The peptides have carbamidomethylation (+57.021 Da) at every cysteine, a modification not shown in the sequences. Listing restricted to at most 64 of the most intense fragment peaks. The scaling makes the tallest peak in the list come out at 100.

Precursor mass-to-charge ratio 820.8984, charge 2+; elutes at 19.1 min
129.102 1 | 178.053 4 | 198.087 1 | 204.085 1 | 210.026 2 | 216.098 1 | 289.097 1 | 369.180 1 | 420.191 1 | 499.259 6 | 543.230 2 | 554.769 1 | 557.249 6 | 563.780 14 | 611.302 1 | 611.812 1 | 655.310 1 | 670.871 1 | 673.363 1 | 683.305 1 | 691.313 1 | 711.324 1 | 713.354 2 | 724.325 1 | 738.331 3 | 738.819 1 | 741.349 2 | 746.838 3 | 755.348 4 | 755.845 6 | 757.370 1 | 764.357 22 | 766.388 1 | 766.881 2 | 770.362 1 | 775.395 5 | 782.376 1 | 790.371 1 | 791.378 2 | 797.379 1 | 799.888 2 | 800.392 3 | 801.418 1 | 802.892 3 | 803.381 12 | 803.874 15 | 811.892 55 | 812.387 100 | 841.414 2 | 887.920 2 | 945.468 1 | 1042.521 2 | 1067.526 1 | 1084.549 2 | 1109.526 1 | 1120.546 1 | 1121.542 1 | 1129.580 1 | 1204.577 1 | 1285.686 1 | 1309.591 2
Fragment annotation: 812.39 = precursor-NH3++, 811.89 = precursor-H2O++, 563.78 = y10++, 499.26 = y9++, 755.85 = b14++ isotope, 557.25 = y5, 755.35 = b14++, 746.84 = b14-NH3++, 800.39 = b7, 1084.55 = b10, 841.41 = y8, 713.35 = y6, 1309.59 = y12-NH3, 420.19 = y4, 711.32 = b13-NH3++, 611.30 = b11++, 554.77 = y10-H2O++, 770.36 = y7, 1204.58 = b11-NH3, 1067.53 = b10-NH3, 198.09 = b2-H2O, 691.31 = b12++, 1109.53 = y10-NH3, 782.38 = b7-H2O, 216.10 = b2, 369.18 = b4-NH3, 289.10 = internal-CGA, 655.31 = y12-NH3++
Candidate: QSVAEERAGRHCGAL
Est. probability: 99%
PTMs: only the fixed ones
Elemental formula: C65H109N25O23S
Precursor error: -1.6 ppm
Cleavages seen: 10 of 14
Protein match: Large ribosomal subunit protein eL15 (RPL15, P61313)
Species: Homo sapiens
Stretches of unproven order: Q1-S2, V3-E5, G13-A14

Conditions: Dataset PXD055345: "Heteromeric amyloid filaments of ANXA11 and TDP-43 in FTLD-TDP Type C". The sample was sourced from Homo sapiens. The sample: material: prefrontal cortex, sarkosyl-insoluble filament extract; clinical group: FTLD-TDP type C; extract: sarkosyl-insoluble, chymotrypsin digest; fraction: 1. Proteins were digested with chymotrypsin. Measured on Q Exactive Plus (HCD).